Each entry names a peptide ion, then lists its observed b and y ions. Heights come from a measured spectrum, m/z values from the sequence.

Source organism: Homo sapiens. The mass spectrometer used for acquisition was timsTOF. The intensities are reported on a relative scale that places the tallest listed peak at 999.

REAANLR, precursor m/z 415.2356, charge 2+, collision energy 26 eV
286.151  223 <b2> | 357.188  266 <b3> | 402.246  726 <y3> | 428.225  604 <b4> | 473.283  740 <y4> | 542.268  999 <b5> | 544.320  395 <y5> | 655.352  431 <b6> | 673.363  554 <y6>

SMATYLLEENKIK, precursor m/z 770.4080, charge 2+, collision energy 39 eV
219.080  999 <b2> | 290.117  559 <b3> | 391.165  622 <b4> | 631.377  408 <y5> | 760.420  421 <y6> | 873.504  201 <y7> | 986.588  327 <y8> | 1149.651  471 <y9> | 1321.736  327 <y11>

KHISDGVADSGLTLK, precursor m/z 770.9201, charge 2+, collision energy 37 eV
474.329  449 <y4> | 581.304  999 <b5> | 737.394  340 <b7> | 808.431  326 <b8> | 960.536  449 <y10> | 1162.595  251 <y12> | 1180.596  299 <b12> | 1275.679  367 <y13>

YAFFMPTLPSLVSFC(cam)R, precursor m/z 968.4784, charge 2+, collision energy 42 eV
235.108  462 <b2> | 382.176  285 <b3> | 529.245  806 <b4> | 569.250  671 <y4> | 660.285  242 <b5> | 965.487  999 <y8> | 971.470  193 <b8> | 1068.522  424 <b9> | 1078.571  473 <y9> | 1179.619  129 <y10>
1276.672  247 <y11> | 1407.712  500 <y12> | 1554.781  505 <y13>

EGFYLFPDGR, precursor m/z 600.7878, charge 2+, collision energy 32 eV
232.140  336 <y2> | 334.140  258 <b3> | 347.167  192 <y3> | 444.220  933 <y4> | 497.203  249 <b4> | 591.289  999 <y5> | 610.287  169 <b5> | 704.373  494 <y6> | 757.356  222 <b6> | 867.436  220 <y7>
1014.504  80 <y8> | 1071.526  158 <y9>

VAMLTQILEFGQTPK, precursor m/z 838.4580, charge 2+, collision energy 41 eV
244.166  185 <y2> | 302.153  999 <b3> | 345.213  316 <y3> | 415.237  414 <b4> | 473.272  91 <y4> | 516.285  548 <b5> | 530.293  333 <y5> | 644.344  160 <b6> | 677.362  599 <y6> | 757.428  454 <b7>
806.404  567 <y7> | 870.512  212 <b8> | 919.488  617 <y8> | 999.554  131 <b9> | 1032.572  553 <y9> | 1146.623  126 <b10> | 1160.631  321 <y10> | 1203.644  141 <b11> | 1261.679  109 <y11> | 1374.763  113 <y12>
1432.750  104 <b13> | 1505.803  153 <y13>

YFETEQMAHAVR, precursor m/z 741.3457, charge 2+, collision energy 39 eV
311.139  466 <b2> | 440.182  999 <b3> | 482.283  966 <y4> | 541.229  577 <b4> | 553.320  955 <y5> | 684.361  821 <y6> | 812.420  533 <y7> | 941.462  566 <y8> | 1042.510  699 <y9> | 1137.467  511 <b9>
1171.552  688 <y10> | 1208.504  433 <b10>

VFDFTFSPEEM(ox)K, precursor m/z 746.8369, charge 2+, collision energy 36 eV
247.144  262 <b2> | 294.148  180 <y2> | 362.171  465 <b3> | 509.239  228 <b4> | 552.233  256 <y4> | 610.287  199 <b5> | 649.286  484 <y5> | 736.318  999 <y6> | 757.356  193 <b6> | 844.388  85 <b7>
883.387  455 <y7> | 984.434  370 <y8> | 1131.503  101 <y9> | 1246.530  240 <y10> | 1393.598  104 <y11>

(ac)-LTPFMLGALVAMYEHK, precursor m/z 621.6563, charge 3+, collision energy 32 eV
389.681  915 <y6(2+)> | 413.214  607 <y3> | 576.278  663 <y4> | 681.849  541 <y12(2+)> | 778.355  467 <y6> | 803.910  999 <y14(2+)> | 877.424  383 <y7> | 990.508  448 <y8> | 1231.650  523 <y11>

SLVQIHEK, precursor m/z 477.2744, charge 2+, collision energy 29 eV
276.155  78 <y2> | 300.192  173 <b3> | 413.214  402 <y3> | 428.250  123 <b4> | 526.298  287 <y4> | 541.334  108 <b5> | 654.357  538 <y5> | 678.393  73 <b6> | 753.425  999 <y6> | 807.436  47 <b7>
866.509  53 <y7>

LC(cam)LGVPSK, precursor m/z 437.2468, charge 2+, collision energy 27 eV
234.145  215 <y2> | 274.122  254 <b2> | 331.198  860 <y3> | 430.266  122 <y4> | 444.228  264 <b4> | 487.287  694 <y5> | 543.296  80 <b5> | 600.372  999 <y6> | 640.349  210 <b6> | 760.402  673 <y7>